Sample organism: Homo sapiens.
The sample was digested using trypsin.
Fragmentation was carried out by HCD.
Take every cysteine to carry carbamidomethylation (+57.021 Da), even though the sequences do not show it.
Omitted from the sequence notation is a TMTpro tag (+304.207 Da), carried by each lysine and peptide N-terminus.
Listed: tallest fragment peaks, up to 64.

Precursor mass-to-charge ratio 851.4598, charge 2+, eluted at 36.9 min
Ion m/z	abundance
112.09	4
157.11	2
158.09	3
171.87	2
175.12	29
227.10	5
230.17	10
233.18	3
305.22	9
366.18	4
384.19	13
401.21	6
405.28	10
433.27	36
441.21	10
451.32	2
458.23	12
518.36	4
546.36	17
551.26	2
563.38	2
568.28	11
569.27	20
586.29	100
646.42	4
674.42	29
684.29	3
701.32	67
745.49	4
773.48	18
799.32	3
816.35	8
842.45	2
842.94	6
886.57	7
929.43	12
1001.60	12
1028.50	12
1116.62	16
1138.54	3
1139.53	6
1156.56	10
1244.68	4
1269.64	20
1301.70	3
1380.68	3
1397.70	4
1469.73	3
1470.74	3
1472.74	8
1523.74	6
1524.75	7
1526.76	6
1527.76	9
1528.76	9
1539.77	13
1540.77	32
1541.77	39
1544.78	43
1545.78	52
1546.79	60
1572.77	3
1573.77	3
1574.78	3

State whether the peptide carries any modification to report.
None.

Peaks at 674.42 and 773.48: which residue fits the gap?
A gap of 99.06 fits valine (V), residue mass 99.07.

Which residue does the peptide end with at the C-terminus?
Residue: arginine (R).

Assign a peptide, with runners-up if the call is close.
* QLQVLDDQGPER, probability 99%

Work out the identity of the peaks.
imm(R-NH3) (112.09), y1-H2O (157.11), y1-NH3 (158.09), y1 (175.12), int(PE) (227.10), tag ion (305.22), y3-NH3 (384.19), y3 (401.21), a1 (405.28), b1 (433.27), y4-NH3 (441.21), y4 (458.23), a2 (518.36), b2 (546.36), y5-H2O (568.28), y5-NH3 (569.27), y5 (586.29), a3 (646.42), b3 (674.42), y6-NH3 (684.29), y6 (701.32), a4 (745.49), b4 (773.48), y7-NH3 (799.32), y7 (816.35), precursor-H2O^2 (842.45), precursor-NH3^2 (842.94), b5 (886.57), y8 (929.43), b6 (1001.60), y9 (1028.50), b7 (1116.62), y10-H2O (1138.54), y10-NH3 (1139.53), y10 (1156.56), b8 (1244.68), y11 (1269.64), b9 (1301.70)

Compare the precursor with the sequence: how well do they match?
We calculate m/z 851.4582, so the error is +1.9 ppm.

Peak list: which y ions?
y1, y3, y4, y5, y6, y7, y8, y9, y10 and y11.

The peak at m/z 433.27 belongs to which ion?
m/z 433.27 represents b1, namely the first residue (Q), charge 1+.

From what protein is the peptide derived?
Msx2-interacting protein (SPEN, Q96T58), residues 1115 to 1126.